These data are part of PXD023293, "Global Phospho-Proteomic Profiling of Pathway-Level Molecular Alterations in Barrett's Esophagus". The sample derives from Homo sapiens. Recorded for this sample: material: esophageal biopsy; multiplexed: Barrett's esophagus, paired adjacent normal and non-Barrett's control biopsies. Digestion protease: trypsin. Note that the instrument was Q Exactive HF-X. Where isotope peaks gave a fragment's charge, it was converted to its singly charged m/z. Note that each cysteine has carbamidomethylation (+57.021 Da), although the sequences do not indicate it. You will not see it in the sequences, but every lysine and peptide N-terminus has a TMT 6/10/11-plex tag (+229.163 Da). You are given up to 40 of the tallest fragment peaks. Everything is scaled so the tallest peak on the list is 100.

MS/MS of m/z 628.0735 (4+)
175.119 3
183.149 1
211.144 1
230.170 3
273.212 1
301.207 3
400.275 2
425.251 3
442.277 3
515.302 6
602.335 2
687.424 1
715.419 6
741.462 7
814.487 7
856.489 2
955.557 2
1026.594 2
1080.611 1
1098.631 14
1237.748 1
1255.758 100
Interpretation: AVIHPDYDAASHDQDIMLLR
Posterior probability: 0.60
Other contenders: none close
Peak labels:
515.302 y4-NH3
301.207 b1
175.119 y1
230.170 intact tag
400.275 b2
273.212 a1